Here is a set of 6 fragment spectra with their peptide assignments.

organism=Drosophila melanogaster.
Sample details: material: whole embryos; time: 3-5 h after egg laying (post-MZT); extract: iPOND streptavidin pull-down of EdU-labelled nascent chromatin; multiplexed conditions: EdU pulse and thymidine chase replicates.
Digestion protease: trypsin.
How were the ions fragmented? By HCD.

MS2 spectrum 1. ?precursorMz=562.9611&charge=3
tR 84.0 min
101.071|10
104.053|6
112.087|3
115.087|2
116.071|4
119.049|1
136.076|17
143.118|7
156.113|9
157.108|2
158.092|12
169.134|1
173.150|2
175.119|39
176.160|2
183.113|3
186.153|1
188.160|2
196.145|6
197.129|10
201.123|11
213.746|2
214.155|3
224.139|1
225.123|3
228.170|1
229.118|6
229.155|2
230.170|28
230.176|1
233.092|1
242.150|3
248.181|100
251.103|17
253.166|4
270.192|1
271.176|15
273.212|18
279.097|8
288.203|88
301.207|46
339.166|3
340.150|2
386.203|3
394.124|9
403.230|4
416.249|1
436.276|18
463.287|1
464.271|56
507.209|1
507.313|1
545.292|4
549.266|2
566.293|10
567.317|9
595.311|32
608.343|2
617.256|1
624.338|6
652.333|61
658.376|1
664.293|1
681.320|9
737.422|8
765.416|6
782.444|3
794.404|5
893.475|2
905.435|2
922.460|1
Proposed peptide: (+229.16)-AYMGLQIDYDLR
How sure: very high, 99%
Formula: C73[13C]4H120N17[15N]O22S
Identified fragments:
175.119 → y1+
288.203 → y2+
403.230 → y3+
566.293 → y4+
681.320 → y5+
794.404 → y6+
922.460 → y7+
301.207 → b1+
464.271 → b2+
595.311 → b3+
652.333 → b4+
765.416 → b5+
893.475 → b6+
157.108 → y1-H2O+
158.092 → y1-NH3+
270.192 → y2-H2O+
271.176 → y2-NH3+
386.203 → y3-NH3+
549.266 → y4-NH3+
664.293 → y5-NH3+
905.435 → y7-NH3+
273.212 → a1+
436.276 → a2+
567.317 → a3+
624.338 → a4+
737.422 → a5+
201.123 → ID-CO internal
214.155 → LQ-CO internal
229.118 → ID internal
242.150 → LQ internal
251.103 → DY-CO internal
279.097 → DY internal
394.124 → DYD internal
507.209 → IDYD internal
101.071 → imm. Q
104.053 → imm. M
112.087 → imm. R-NH3
136.076 → imm. Y
230.170 → tag ion

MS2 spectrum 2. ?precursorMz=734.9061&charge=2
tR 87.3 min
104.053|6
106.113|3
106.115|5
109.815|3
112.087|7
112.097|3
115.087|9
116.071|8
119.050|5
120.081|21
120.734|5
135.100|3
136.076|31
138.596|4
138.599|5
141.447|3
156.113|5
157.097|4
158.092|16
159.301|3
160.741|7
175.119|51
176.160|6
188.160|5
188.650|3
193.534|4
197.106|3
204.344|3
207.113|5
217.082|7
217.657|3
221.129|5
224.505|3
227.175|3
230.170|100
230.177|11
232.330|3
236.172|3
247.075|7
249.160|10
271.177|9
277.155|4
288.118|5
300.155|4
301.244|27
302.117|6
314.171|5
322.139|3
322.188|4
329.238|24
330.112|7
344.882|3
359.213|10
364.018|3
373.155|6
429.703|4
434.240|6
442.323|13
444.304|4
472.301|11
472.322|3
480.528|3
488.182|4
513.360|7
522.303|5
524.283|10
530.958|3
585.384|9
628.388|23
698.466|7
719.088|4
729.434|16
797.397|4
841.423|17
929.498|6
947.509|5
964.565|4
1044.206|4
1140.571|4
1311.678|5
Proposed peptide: (+229.16)-VIADTMSAYLR
How sure: very high, 99%
Formula: C62[13C]4H110N15[15N]O19S
Identified fragments:
175.119 → y1+
522.303 → y4+
841.423 → y7+
1140.571 → y10+
329.238 → b1+
442.323 → b2+
513.360 → b3+
628.388 → b4+
729.434 → b5+
947.509 → b7+
158.092 → y1-NH3+
271.177 → y2-NH3+
434.240 → y3-NH3+
929.498 → b7-H2O+
301.244 → a1+
288.118 → ADT internal
300.155 → IAD internal
322.139 → SAY internal
104.053 → imm. M
112.087 → imm. R-NH3
136.076 → imm. Y
230.170 → tag ion

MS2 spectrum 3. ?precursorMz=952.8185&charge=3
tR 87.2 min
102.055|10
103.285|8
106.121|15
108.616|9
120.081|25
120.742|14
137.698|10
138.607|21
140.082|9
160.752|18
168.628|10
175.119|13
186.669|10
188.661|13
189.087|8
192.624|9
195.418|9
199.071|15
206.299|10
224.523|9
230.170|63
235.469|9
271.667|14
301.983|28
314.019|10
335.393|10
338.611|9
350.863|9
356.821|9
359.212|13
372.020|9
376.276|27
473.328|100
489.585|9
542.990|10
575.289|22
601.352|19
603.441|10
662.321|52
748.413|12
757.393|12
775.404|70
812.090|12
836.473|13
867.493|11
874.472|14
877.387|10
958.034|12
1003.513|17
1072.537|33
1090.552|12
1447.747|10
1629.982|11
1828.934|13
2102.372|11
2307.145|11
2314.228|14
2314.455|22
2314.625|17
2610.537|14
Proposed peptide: (+229.16)-ESESLVESVLSEESGTQSFEPK(+229.16)
How sure: high, 90%
Formula: C117[13C]8H200N26[15N]2O47
Identified fragments:
376.276 → y1+
473.328 → y2+
836.473 → y5+
359.212 → b1+
575.289 → b3+
662.321 → b4+
775.404 → b5+
874.472 → b6+
1003.513 → b7+
1090.552 → b8+
757.393 → b5-H2O+
1072.537 → b8-H2O+
102.055 → imm. E
120.081 → imm. F
230.170 → tag ion

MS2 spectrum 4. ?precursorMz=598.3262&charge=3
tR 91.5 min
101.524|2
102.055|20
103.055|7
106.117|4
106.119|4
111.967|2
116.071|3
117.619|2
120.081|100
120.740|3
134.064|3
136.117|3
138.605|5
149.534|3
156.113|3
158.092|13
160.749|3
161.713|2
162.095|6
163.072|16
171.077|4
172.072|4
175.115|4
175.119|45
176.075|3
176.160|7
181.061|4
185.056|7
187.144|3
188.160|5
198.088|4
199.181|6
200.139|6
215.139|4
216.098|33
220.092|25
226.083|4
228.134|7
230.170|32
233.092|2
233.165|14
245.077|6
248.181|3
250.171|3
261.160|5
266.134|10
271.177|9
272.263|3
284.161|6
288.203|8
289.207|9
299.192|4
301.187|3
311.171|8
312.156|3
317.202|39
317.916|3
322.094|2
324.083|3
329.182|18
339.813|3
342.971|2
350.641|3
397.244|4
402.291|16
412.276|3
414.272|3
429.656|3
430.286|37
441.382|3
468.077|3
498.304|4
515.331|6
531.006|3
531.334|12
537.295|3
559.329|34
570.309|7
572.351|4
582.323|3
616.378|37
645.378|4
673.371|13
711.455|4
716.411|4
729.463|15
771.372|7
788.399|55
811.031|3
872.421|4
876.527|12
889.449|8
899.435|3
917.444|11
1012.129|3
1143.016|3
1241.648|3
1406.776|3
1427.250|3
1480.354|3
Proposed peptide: (+229.16)-SLENDEFITNLLR
How sure: very high, 99%
Formula: C76[13C]4H130N19[15N]O26
Identified fragments:
175.119 → y1+
288.203 → y2+
515.331 → y4+
616.378 → y5+
729.463 → y6+
876.527 → y7+
317.202 → b1+
430.286 → b2+
559.329 → b3+
673.371 → b4+
788.399 → b5+
917.444 → b6+
158.092 → y1-NH3+
271.177 → y2-NH3+
498.304 → y4-NH3+
711.455 → y6-H2O+
412.276 → b2-H2O+
771.372 → b5-NH3+
899.435 → b6-H2O+
289.207 → a1+
402.291 → a2+
531.334 → a3+
645.378 → a4+
889.449 → a6+
187.144 → IT-CO internal
198.088 → TN-H2O internal
200.139 → NL-CO internal
215.139 → IT internal
216.098 → TN internal
228.134 → NL internal
233.165 → FI-CO internal
245.077 → DE internal
261.160 → FI internal
311.171 → ITN-H2O internal
329.182 → ITN internal
102.055 → imm. E
120.081 → imm. F
230.170 → tag ion

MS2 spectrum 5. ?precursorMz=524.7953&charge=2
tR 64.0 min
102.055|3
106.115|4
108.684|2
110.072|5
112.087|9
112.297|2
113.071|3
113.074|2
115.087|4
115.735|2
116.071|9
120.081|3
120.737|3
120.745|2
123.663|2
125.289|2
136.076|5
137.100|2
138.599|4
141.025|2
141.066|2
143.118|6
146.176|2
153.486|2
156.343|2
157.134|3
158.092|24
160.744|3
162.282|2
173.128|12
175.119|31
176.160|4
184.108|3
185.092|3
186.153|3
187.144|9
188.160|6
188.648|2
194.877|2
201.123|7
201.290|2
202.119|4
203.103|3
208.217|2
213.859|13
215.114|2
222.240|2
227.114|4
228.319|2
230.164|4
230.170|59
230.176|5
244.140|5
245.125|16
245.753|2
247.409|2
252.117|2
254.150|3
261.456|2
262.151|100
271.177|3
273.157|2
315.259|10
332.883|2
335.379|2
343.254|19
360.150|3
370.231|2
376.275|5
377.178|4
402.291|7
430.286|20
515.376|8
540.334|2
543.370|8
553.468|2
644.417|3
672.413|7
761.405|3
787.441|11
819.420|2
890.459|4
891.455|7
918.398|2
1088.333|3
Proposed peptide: (+229.16)-LSIEDSR
How sure: high, 95%
Formula: C41[13C]4H78N11[15N]O16
Identified fragments:
175.119 → y1+
262.151 → y2+
377.178 → y3+
343.254 → b1+
430.286 → b2+
543.370 → b3+
672.413 → b4+
787.441 → b5+
158.092 → y1-NH3+
244.140 → y2-H2O+
245.125 → y2-NH3+
360.150 → y3-NH3+
315.259 → a1+
402.291 → a2+
515.376 → a3+
644.417 → a4+
173.128 → SI-CO internal
201.123 → SI internal
102.055 → imm. E
112.087 → imm. R-NH3
230.170 → tag ion

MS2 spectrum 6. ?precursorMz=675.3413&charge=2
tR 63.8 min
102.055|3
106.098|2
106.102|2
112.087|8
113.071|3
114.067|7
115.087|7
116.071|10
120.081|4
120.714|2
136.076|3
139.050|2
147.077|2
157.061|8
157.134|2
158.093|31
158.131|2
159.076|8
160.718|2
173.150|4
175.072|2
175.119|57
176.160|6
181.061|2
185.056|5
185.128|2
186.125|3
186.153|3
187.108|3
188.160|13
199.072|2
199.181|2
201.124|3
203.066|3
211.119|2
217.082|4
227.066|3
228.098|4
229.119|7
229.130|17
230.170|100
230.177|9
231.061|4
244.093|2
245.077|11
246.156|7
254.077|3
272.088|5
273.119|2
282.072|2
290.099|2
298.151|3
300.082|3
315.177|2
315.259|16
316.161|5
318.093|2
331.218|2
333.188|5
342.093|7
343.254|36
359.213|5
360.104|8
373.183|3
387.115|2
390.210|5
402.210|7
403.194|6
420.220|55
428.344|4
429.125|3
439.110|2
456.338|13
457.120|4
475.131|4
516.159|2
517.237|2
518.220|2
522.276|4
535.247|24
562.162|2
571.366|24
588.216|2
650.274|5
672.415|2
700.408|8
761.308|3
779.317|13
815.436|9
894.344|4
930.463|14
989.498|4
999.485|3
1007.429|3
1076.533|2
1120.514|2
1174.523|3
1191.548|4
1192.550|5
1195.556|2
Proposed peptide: (+229.16)-LIDEDDSSAR
How sure: very high, 99%
Formula: C52[13C]4H93N14[15N]O23; Source protein: Insulator binding factor 2 (Ibf2, Q9VHG6)
Identified fragments:
175.119 → y1+
246.156 → y2+
333.188 → y3+
420.220 → y4+
535.247 → y5+
650.274 → y6+
779.317 → y7+
894.344 → y8+
1007.429 → y9+
343.254 → b1+
456.338 → b2+
571.366 → b3+
700.408 → b4+
815.436 → b5+
930.463 → b6+
158.093 → y1-NH3+
229.130 → y2-NH3+
315.177 → y3-H2O+
316.161 → y3-NH3+
402.210 → y4-H2O+
403.194 → y4-NH3+
517.237 → y5-H2O+
518.220 → y5-NH3+
761.308 → y7-H2O+
999.485 → b7-H2O+
315.259 → a1+
428.344 → a2+
672.415 → a4+
147.077 → SS-CO internal
157.061 → SS-H2O internal
159.076 → SA internal
175.072 → SS internal
185.056 → DS-H2O internal
201.124 → ID-CO internal
203.066 → DS internal
217.082 → DE-CO internal
227.066 → DE-H2O internal
229.119 → ID internal
231.061 → DD internal
245.077 → DE internal
272.088 → DSS-H2O internal
290.099 → DSS internal
300.082 → DDS-H2O internal
318.093 → DDS internal
342.093 → DED-H2O internal
360.104 → DED internal
475.131 → DEDD internal
102.055 → imm. E
112.087 → imm. R-NH3
230.170 → tag ion